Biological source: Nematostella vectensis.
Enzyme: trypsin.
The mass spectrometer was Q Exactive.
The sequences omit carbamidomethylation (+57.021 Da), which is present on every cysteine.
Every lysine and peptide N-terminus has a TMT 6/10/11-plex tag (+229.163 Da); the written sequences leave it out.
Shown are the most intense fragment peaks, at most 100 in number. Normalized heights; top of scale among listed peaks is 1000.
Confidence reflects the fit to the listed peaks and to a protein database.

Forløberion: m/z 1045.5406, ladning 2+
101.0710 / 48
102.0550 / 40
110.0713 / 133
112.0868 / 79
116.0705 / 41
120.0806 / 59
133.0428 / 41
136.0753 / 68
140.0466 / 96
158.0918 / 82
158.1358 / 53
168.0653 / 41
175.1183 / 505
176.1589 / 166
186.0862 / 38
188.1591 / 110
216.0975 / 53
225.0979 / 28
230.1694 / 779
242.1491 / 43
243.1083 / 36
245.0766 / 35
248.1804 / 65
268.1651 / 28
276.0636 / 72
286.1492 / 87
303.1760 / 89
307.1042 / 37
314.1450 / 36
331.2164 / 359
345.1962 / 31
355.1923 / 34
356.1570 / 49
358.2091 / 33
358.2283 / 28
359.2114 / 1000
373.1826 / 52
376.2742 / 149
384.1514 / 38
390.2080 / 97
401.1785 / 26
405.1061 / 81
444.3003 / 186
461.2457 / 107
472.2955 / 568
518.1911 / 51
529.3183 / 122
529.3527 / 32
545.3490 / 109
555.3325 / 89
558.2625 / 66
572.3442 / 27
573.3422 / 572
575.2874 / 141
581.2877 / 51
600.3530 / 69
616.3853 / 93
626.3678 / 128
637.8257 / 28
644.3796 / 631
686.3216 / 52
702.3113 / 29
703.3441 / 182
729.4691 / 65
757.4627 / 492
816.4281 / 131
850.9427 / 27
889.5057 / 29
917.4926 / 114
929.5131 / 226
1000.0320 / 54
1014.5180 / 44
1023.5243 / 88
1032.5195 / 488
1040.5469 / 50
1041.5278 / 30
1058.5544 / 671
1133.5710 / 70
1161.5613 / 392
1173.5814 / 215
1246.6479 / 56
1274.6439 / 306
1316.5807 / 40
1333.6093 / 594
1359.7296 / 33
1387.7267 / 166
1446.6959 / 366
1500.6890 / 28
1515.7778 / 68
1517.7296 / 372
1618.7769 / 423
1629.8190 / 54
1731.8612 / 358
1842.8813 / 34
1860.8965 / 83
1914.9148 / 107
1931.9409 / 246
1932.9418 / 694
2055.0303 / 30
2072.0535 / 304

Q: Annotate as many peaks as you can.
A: 175.1183 -> y1, 303.1760 -> y2, 390.2080 -> y3, 461.2457 -> y4, 575.2874 -> y5, 703.3441 -> y6, 816.4281 -> y7, 929.5131 -> y8, 1058.5544 -> y9, 1173.5814 -> y10, 1333.6093 -> y11, 1446.6959 -> y12, 1517.7296 -> y13, 1618.7769 -> y14, 1731.8612 -> y15, 359.2114 -> b1, 472.2955 -> b2, 573.3422 -> b3, 644.3796 -> b4, 757.4627 -> b5, 917.4926 -> b6, 1032.5195 -> b7, 1161.5613 -> b8, 1274.6439 -> b9, 1387.7267 -> b10, 1515.7778 -> b11, 1629.8190 -> b12, 158.0918 -> y1-NH3, 286.1492 -> y2-NH3, 373.1826 -> y3-NH3, 558.2625 -> y5-NH3, 686.3216 -> y6-NH3, 1040.5469 -> y9-H2O, 1041.5278 -> y9-NH3, 1316.5807 -> y11-NH3, 555.3325 -> b3-H2O, 626.3678 -> b4-H2O, 1014.5180 -> b7-H2O, 331.2164 -> a1, 444.3003 -> a2, 545.3490 -> a3, 616.3853 -> a4, 729.4691 -> a5, 1133.5710 -> a8, 1246.6479 -> a9, 1359.7296 -> a10, 186.0862 -> internal NA, 216.0975 -> internal SQ, 242.1491 -> internal IQ, 243.1083 -> internal QN, 245.0766 -> internal DE, 276.0636 -> internal CD, 314.1450 -> internal QNA, 401.1785 -> internal QNAS, 405.1061 -> internal CDE, 518.1911 -> internal ICDE, 101.0710 -> imm. Q, 102.0550 -> imm. E, 112.0868 -> imm. R-NH3, 133.0428 -> imm. C(cam), 230.1694 -> cleaved tag

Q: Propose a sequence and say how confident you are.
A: ELTAICDELIQNASQR
Conf.: firm

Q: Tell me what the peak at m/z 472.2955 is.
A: Peak at m/z 472.2955, assigned b2: the first 2 residues (EL), charge 1+.

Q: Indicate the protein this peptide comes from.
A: Transforming acidic coiled-coil-containing protein C-terminal domain-containing protein (NEMVEDRAFT_v1g100030, A7S0Q7), residues 143 to 158.

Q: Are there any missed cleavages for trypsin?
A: No missed sites.